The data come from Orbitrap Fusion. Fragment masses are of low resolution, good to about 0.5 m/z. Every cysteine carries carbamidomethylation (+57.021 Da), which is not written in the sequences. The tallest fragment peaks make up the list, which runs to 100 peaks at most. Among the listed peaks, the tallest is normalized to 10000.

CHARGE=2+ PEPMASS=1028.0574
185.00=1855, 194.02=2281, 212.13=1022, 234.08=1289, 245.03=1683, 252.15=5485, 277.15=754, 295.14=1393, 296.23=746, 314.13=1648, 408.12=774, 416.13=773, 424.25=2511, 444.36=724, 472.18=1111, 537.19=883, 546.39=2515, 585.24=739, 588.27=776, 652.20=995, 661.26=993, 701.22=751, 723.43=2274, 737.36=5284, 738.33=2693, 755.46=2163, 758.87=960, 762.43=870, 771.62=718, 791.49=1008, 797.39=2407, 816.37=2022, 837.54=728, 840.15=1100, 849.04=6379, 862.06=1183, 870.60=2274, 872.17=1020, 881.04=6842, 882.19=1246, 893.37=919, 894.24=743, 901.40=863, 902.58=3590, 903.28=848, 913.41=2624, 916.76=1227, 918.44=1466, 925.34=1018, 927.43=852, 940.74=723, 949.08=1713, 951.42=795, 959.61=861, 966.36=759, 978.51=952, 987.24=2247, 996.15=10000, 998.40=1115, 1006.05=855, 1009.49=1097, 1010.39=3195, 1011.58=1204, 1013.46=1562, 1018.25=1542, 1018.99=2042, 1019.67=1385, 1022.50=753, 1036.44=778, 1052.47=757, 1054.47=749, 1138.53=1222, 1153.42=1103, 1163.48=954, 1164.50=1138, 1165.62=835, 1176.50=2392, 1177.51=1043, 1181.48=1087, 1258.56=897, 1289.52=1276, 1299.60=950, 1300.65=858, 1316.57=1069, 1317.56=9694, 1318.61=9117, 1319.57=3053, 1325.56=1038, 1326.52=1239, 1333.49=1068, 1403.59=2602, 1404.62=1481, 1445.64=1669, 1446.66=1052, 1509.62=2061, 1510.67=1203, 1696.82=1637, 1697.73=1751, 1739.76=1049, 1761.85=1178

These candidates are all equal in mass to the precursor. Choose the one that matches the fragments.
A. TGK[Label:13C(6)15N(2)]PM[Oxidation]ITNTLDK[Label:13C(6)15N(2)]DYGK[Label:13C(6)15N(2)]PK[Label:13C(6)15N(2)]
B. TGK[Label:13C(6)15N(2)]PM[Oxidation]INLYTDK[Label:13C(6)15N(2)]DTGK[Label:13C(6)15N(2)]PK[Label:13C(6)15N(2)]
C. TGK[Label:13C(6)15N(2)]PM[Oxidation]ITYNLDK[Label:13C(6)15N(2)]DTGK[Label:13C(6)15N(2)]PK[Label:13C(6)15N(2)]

Answer: B, TGK[Label:13C(6)15N(2)]PM[Oxidation]INLYTDK[Label:13C(6)15N(2)]DTGK[Label:13C(6)15N(2)]PK[Label:13C(6)15N(2)].

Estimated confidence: confident, 99%
Explained peaks:
y2 252.15
y5 546.39
y6 661.26
y7 797.39
y9 1013.46
y10 1176.50
y11 1289.52
y12 1403.59
y13++ 758.87
y15++ 881.04
y16++ 949.08
b3 295.14
b6 652.20
b11 1258.56
b13 1509.62
b13++ 755.46
b16++ 902.58
y2-H2O 234.08
b3-H2O 277.15
prec-H2O++ 1018.99
y10 iso1 1177.51
y12 iso1 1404.62
b13 iso1 1510.67